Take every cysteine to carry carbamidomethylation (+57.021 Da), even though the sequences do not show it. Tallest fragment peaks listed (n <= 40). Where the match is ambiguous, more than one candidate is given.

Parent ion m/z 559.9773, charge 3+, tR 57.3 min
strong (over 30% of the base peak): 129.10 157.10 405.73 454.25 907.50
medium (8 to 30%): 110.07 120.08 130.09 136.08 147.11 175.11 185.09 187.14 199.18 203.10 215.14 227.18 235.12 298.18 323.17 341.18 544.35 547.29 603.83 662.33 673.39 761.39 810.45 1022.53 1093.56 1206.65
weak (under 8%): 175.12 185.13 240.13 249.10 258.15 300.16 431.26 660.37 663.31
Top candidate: GVTTIIADPHEIANVK
Certainty: confident
Chemical formula: C74H124N20O24; Calculated monoisotopic mass: 1676.9097 Da; Mass error: +0.2 ppm; Neutral mass: 1676.910 Da
Fragment assignments:
mz,ion
110.07,imm H
129.10,a2
130.09,y1-NH3
147.11,y1
157.10,b2
175.11,TT-CO internal
185.09,TT-H2O internal
185.13,IA internal
187.14,TI-CO internal
199.18,II-CO internal
203.10,TT internal
215.14,TI internal
227.18,II internal
235.12,PH internal
240.13,b3-H2O
258.15,b3
300.16,IAD internal
341.18,b4-H2O
405.73,y7++
431.26,y4
454.25,y8++
544.35,y5
547.29,y10++
603.83,y11++
660.37,y12++
662.33,PHEIAN internal
673.39,y6
810.45,y7
907.50,y8
1022.53,y9
1093.56,y10
1206.65,y11

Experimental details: The peptides result from digestion with trypsin. The instrument in this experiment was Orbitrap Exploris 480; ions were fragmented by HCD.